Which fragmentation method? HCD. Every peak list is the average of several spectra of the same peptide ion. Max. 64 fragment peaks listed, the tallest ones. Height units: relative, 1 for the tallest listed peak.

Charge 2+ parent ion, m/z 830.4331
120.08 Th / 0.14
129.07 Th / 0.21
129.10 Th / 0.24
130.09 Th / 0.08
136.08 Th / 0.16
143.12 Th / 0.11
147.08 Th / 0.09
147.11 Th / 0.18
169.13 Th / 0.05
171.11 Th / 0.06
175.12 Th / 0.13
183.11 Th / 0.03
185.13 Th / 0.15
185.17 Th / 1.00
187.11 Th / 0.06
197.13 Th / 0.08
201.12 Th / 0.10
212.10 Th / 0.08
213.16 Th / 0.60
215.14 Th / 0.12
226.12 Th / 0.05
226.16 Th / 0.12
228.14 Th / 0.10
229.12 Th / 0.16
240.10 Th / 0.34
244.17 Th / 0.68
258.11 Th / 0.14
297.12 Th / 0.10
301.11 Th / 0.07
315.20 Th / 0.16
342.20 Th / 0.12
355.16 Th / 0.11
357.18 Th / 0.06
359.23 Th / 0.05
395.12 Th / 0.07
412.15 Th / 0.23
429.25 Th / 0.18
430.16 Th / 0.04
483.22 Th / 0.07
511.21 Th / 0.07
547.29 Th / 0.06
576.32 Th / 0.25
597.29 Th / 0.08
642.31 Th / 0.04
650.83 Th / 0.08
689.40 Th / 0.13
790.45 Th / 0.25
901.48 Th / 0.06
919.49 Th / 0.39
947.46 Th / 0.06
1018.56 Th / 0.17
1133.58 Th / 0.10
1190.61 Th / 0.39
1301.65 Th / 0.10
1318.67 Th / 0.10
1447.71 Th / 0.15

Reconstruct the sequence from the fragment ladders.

Precursor at m/z 830.4331 and 2+, hence neutral mass 1658.852 Da.

Here is the y series, read from the C-terminus and starting from water plus a proton (19.018):
y1 147.11: +128.09 = K
y2 244.17: +97.06 = P
y3 315.20: +71.03 = A
y4 429.25: +114.05 = N
y5 576.32: +147.07 = F
y6 689.40: +113.08 = L/I
y7 790.45: +101.05 = T
y8 919.49: +129.04 = E
y9 1018.56: +99.07 = V
y10 1133.58: +115.02 = D
y11 1190.61: +57.03 = G
y12 1318.67: +128.06 = Q
y13 1447.71: +129.04 = E
From: last y ion; to: whole peptide (MH+); difference: 212.15 = tentatively L/I + V, order unknown

b ladder as read from the N-terminus, with a proton (1.007) as the base:
b2 213.16: +212.15 = tentatively L/I + V, order unknown
b3 342.20: +129.04 = E
b ion 642.31: +300.11 = tentatively H + Y, or N + W, order unknown

What the steps support is [212.15 Da]EQGDVETLFNAPK; they leave the rest open. Mass does not tell L from I, so L stands for either.

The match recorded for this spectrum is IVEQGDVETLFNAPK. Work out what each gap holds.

212.15: IV, 212.152 by calculation
Calculated mass 1658.852 Da; observed 1658.852 Da.

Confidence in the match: confident, 99%
Fragment annotation:
120.08: immonium F
129.10: y1-H2O
130.09: y1-NH3
147.11: y1
185.17: a2
197.13: int. TL-H2O
201.12: int. VE-CO
213.16: b2
215.14: int. TL
226.16: y2-H2O
229.12: int. VE
240.10: int. EQ-H2O
244.17: y2
258.11: int. EQ
301.11: int. QGD
315.20: y3
342.20: b3
357.18: int. VEQ
429.25: y4
430.16: int. EQGD
576.32: y5
642.31: b6
650.83: y12-H2O++
689.40: y6
790.45: y7
901.48: y8-H2O
919.49: y8
1018.56: y9
1133.58: y10
1190.61: y11
1301.65: y12-NH3
1318.67: y12
1447.71: y13